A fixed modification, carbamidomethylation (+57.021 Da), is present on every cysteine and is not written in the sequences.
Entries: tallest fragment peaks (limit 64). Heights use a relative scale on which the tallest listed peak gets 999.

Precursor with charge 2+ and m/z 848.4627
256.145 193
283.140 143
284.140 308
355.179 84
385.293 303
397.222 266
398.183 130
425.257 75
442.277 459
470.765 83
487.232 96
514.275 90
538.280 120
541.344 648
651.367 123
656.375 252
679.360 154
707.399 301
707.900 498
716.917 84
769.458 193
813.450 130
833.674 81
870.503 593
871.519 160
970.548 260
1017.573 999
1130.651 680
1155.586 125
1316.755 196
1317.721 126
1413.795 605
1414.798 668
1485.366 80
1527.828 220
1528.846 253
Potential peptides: {"APNPWLFTLDVPGLR": "near certain"}
Mods: none
Elemental formula: C81H122N20O20
Calculated monoisotopic mass: 1694.9144 Da
Mass error: -2.1 ppm
Bond coverage: 10 of 14
Source protein: ABC transporter, ATP-binding protein (MXAN_3986, Q1D5A7)
Residues: 309-323
Protein's organism: Myxococcus xanthus
Residues whose order the peaks leave open: A1-P2, P12-R15
Annotation:
256.145: PW-CO internal
283.140: b3
284.140: PW internal
397.222: PWL internal
398.183: NPW internal
425.257: y4-NH3
442.277: y4
541.344: y5
656.375: y6
679.360: b6
707.399: y12^2+
707.900: y12^2+ iso1
769.458: y7
870.503: y8
1017.573: y9
1130.651: y10
1155.586: b10
1316.755: y11
1413.795: y12
1414.798: y12 iso1
1527.828: y13

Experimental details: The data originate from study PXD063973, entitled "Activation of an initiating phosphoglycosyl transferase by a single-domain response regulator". Species sampled: Myxococcus xanthus DK 1622. Conditions of this sample: strain: DK1622 background; material: cells. The protein sample was treated with trypsin for digestion. The peptide ions were fragmented by HCD; the mass spectrometer was Orbitrap Exploris 480.